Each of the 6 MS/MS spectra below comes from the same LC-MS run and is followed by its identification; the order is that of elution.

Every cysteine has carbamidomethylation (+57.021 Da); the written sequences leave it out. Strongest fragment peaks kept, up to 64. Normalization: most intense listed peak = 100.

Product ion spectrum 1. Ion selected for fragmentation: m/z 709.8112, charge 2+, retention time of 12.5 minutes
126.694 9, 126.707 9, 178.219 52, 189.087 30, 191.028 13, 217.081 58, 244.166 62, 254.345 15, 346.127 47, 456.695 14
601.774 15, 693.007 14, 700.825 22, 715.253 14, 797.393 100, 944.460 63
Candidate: SEEEFSNQSHPK
Estimated probability: 90%
Alternative assignments: none
Mods: none | Calculated mass: 1417.6110 Da | Residues whose order the peaks leave open: S1-E2, S6-H10, P11-K12
Ions assigned:
244.166 → y2
797.393 → y7
944.460 → y8
601.774 → y10(2+)
217.081 → b2
346.127 → b3
189.087 → a2

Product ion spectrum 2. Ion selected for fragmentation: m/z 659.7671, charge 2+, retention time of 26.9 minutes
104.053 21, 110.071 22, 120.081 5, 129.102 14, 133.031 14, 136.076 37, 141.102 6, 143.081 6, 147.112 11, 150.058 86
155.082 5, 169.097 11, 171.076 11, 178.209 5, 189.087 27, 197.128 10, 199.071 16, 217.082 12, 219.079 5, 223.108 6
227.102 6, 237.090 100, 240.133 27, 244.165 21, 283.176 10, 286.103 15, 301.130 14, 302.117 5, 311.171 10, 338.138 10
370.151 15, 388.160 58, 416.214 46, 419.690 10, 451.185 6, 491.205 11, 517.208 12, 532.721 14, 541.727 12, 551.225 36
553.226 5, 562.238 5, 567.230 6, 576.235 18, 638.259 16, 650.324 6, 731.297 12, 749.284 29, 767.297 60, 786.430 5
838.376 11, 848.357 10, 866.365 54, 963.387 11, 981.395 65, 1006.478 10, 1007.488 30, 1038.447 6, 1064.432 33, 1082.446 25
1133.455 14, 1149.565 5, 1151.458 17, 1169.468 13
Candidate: SYHYSEVDTSM
Estimated probability: 99%
Alternative assignments: none
Mods: none | Calculated mass: 1317.5183 Da | Residues whose order the peaks leave open: S1-H3
Ions assigned:
150.058 → y1
237.090 → y2
338.138 → y3
388.160 → b3
551.225 → b4
638.259 → b5
767.297 → b6
866.365 → b7
981.395 → b8
491.205 → b8(2+)
1082.446 → b9
541.727 → b9(2+)
1169.468 → b10
219.079 → y2-H2O
370.151 → b3-H2O
749.284 → b6-H2O
848.357 → b7-H2O
963.387 → b8-H2O
1064.432 → b9-H2O
532.721 → b9-H2O(2+)
1151.458 → b10-H2O
576.235 → b10-H2O(2+)
223.108 → a2
838.376 → a7
171.076 → internal-TS-H2O
189.087 → internal-TS
199.071 → internal-SE-H2O
217.082 → internal-SE
301.130 → internal-YH
517.208 → internal-HYSE
104.053 → immonium M
110.071 → immonium H
136.076 → immonium Y

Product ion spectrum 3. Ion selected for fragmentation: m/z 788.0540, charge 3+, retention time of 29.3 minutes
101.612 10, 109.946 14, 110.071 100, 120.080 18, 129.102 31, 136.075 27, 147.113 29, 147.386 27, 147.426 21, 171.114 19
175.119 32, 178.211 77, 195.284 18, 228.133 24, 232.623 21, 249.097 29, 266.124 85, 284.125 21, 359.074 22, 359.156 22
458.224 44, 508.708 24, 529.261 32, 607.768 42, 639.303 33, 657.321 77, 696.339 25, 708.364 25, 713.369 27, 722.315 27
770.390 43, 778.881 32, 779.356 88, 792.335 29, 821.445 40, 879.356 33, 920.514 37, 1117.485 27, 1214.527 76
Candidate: QVHETLLVVEPTHSSPEGSCR
Estimated probability: 99%
Alternative assignments: none
Mods: only the fixed ones | Calculated mass: 2361.1383 Da | Residues whose order the peaks leave open: Q1-V2, H3-L6, V9-E10, S15-C20
Ions assigned:
175.119 → y1
792.335 → y7
879.356 → y8
508.708 → y9(2+)
1117.485 → y10
1214.527 → y11
607.768 → y11(2+)
228.133 → b2
708.364 → b6
821.445 → b7
920.514 → b8
284.125 → internal-PEG
110.071 → immonium H

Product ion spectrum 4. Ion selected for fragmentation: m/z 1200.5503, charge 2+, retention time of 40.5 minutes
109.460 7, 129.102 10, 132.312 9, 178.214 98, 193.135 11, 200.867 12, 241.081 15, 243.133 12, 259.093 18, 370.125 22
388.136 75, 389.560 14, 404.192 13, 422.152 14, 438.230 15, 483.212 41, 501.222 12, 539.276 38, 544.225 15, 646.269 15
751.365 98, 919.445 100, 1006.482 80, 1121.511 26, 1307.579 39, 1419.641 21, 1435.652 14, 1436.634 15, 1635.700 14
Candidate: EEEIYTSLQWDSPAPDTYQK
Estimated probability: 99%
Alternative assignments: none
Mods: none | Calculated mass: 2399.0805 Da | Residues whose order the peaks leave open: Y5-L8, P13-A14, P15-D16, Y18-K20
Ions assigned:
438.230 → y3
539.276 → y4
751.365 → y6
919.445 → y8
1006.482 → y9
1121.511 → y10
1307.579 → y11
1435.652 → y12
259.093 → b2
388.136 → b3
501.222 → b4
129.102 → y1-H2O
241.081 → b2-H2O
370.125 → b3-H2O
483.212 → b4-H2O
646.269 → b5-H2O
243.133 → internal-EI
1436.634 → y12 M+1

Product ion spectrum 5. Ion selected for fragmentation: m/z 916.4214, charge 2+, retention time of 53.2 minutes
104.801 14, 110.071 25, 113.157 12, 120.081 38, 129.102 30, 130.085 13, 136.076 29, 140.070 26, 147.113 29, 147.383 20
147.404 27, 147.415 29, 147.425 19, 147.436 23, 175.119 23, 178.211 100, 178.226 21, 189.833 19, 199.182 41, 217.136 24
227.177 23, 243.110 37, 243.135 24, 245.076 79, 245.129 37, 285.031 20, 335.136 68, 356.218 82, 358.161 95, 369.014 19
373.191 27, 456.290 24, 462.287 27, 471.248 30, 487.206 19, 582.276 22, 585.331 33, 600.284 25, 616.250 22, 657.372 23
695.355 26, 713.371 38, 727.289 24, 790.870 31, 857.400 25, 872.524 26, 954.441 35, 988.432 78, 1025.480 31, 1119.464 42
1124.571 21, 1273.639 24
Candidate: EDLLELMMLQNAQM(ox)H
Estimated probability: 98%
Alternative assignments: none
Mods: oxidation on M14 | Calculated mass: 1830.8314 Da | Residues whose order the peaks leave open: E1-D2, L9-Q10, N11-H15
Ions assigned:
616.250 → y5
857.400 → y7
988.432 → y8
1119.464 → y9
245.076 → b2
358.161 → b3
471.248 → b4
600.284 → b5
713.371 → b6
727.289 → y6-NH3
582.276 → b5-H2O
695.355 → b6-H2O
356.218 → internal-LLE
373.191 → internal-MLQ
110.071 → immonium H

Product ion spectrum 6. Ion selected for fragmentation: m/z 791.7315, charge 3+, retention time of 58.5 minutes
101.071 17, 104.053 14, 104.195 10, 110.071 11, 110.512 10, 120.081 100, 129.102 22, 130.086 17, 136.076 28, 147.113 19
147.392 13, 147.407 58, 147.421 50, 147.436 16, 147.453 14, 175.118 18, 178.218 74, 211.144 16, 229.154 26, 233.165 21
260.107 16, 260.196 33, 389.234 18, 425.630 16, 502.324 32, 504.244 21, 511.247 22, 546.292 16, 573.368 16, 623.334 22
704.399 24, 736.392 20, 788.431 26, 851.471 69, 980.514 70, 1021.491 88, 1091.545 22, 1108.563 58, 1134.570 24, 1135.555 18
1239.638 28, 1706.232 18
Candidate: LEEKTAAYDIMQEFMALELK
Estimated probability: 99%
Alternative assignments: none
Mods: none | Calculated mass: 2372.1644 Da | Residues whose order the peaks leave open: L1-D9
Ions assigned:
147.113 → y1
260.196 → y2
389.234 → y3
502.324 → y4
573.368 → y5
704.399 → y6
851.471 → y7
980.514 → y8
1108.563 → y9
1239.638 → y10
1021.491 → b9
511.247 → b9(2+)
1134.570 → b10
129.102 → y1-H2O
130.086 → y1-NH3
1091.545 → y9-NH3
260.107 → internal-MQ
101.071 → immonium Q
104.053 → immonium M
120.081 → immonium F
136.076 → immonium Y
1135.555 → b10 M+1

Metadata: The sample: run type: standard; material: synthetic tryptic peptide pool. MS instrument: Orbitrap Fusion ETD | fragmentation: HCD. Origin: chemical peptide synthesis.